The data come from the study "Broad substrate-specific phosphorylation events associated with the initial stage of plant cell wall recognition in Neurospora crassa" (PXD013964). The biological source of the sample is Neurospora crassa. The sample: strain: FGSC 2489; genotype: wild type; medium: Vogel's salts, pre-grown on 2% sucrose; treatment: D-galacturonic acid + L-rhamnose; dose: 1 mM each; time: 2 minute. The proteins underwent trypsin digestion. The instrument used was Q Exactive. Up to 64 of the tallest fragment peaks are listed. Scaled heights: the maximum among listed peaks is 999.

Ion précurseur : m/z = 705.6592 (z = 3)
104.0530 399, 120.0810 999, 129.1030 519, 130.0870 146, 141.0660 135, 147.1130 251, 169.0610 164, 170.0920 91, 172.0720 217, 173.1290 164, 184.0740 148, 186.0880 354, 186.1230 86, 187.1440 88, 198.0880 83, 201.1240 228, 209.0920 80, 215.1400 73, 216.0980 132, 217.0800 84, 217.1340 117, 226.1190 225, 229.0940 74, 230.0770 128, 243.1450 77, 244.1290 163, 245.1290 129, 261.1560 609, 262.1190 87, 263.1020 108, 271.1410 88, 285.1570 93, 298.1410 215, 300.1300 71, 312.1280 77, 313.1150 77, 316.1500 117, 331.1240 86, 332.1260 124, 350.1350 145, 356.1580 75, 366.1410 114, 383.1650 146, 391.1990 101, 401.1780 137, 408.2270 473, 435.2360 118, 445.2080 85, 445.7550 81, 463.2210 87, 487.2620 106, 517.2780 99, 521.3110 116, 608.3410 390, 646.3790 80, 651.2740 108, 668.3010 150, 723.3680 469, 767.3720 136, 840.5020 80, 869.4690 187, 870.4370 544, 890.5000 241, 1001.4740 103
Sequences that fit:
1) ANNTLGNVTDNMFDSLFNK 0.90
Mods: none
Monoisotopic mass: 2113.9739 Da
Mass error: -8.5 ppm
Intensity explained: 79%
Bonds covered: 11 of 18
Measured neutral mass: 2113.956 Da
Order taken from the database: A1-N2, L5-N11
Explained peaks:
104.0530 399 = immonium M, 120.0810 999 = immonium F, 129.1030 519 = y1-H2O+, 130.0870 146 = y1-NH3+, 141.0660 135 = ?, 147.1130 251 = y1+, 169.0610 164 = b2-NH3+, 170.0920 91 = ?, 172.0720 217 = internal-GN, 173.1290 164 = internal-VT-CO, 184.0740 148 = ?, 186.0880 354 = b2+, 186.1230 86 = ?, 187.1440 88 = internal-TL-CO, 198.0880 83 = internal-NT-H2O, 201.1240 228 = internal-VT, 209.0920 80 = ?, 215.1400 73 = internal-TL, 216.0980 132 = internal-NT, 217.0800 84 = internal-TD, 217.1340 117 = ?, 226.1190 225 = ?, 229.0940 74 = internal-NN, 230.0770 128 = internal-DN, 243.1450 77 = y2-H2O+, 244.1290 163 = y2-NH3+, 245.1290 129 = ?, 261.1560 609 = y2+, 262.1190 87 = internal-FN, 263.1020 108 = internal-FD, 271.1410 88 = internal-GNV, 285.1570 93 = internal-LGN, 298.1410 215 = internal-VTD-H2O, 300.1300 71 = b3+, 312.1280 77 = ?, 313.1150 77 = internal-TDN-H2O, 316.1500 117 = internal-VTD, 331.1240 86 = internal-TDN, 332.1260 124 = internal-FDS-H2O, 350.1350 145 = internal-FDS, 356.1580 75 = ?, 366.1410 114 = ?, 383.1650 146 = b4-H2O+, 391.1990 101 = y3-NH3+, 401.1780 137 = b4+, 408.2270 473 = y3+, 435.2360 118 = ?, 445.2080 85 = ?, 445.7550 81 = ?, 463.2210 87 = internal-FDSL, 487.2620 106 = ?, 517.2780 99 = ?, 521.3110 116 = y4+, 608.3410 390 = y5+, 646.3790 80 = ?, 651.2740 108 = ?, 668.3010 150 = b7-NH3+, 723.3680 469 = y6+, 767.3720 136 = b8-NH3+, 840.5020 80 = ?, 869.4690 187 = ?, 870.4370 544 = y7+, 890.5000 241 = ?, 1001.4740 103 = y8+